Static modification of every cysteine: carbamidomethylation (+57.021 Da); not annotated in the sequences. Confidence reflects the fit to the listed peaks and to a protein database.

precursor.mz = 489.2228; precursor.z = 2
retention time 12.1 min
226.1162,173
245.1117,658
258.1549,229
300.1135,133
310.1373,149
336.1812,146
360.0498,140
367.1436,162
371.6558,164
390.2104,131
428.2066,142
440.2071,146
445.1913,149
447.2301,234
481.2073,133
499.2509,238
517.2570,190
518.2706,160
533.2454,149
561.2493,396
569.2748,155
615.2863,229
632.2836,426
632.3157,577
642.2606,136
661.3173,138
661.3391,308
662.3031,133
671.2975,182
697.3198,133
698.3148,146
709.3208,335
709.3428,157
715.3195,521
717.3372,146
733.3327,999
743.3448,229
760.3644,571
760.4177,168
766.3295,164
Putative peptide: TDKTDTAPE - about even
Neutral mass: 976.431 Da
Marked peaks:
226.1162,173 "n/a"
245.1117,658 "y2"
258.1549,229 "n/a"
300.1135,133 "n/a"
310.1373,149 "n/a"
336.1812,146 "n/a"
360.0498,140 "n/a"
367.1436,162 "n/a"
371.6558,164 "n/a"
390.2104,131 "n/a"
428.2066,142 "b4-H2O"
440.2071,146 "n/a"
445.1913,149 "n/a"
447.2301,234 "n/a"
481.2073,133 "n/a"
499.2509,238 "n/a"
517.2570,190 "n/a"
518.2706,160 "n/a"
533.2454,149 "n/a"
561.2493,396 "b5"
569.2748,155 "n/a"
615.2863,229 "n/a"
632.2836,426 "n/a"
632.3157,577 "n/a"
642.2606,136 "n/a"
661.3173,138 "n/a"
661.3391,308 "n/a"
662.3031,133 "b6"
671.2975,182 "n/a"
697.3198,133 "n/a"
698.3148,146 "n/a"
709.3208,335 "n/a"
709.3428,157 "n/a"
715.3195,521 "b7-H2O"
717.3372,146 "n/a"
733.3327,999 "b7"
743.3448,229 "y7-H2O"
760.3644,571 "n/a"
760.4177,168 "n/a"
766.3295,164 "n/a"

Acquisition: The sample is from Caulobacter vibrioides NA1000. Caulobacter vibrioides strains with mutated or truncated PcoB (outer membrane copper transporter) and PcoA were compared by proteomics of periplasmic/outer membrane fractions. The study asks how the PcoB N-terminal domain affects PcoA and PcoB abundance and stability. Experimental condition: strain: NA1000; medium: PYE. The enzyme used for digestion was trypsin. Acquisition was done on timsTOF Pro.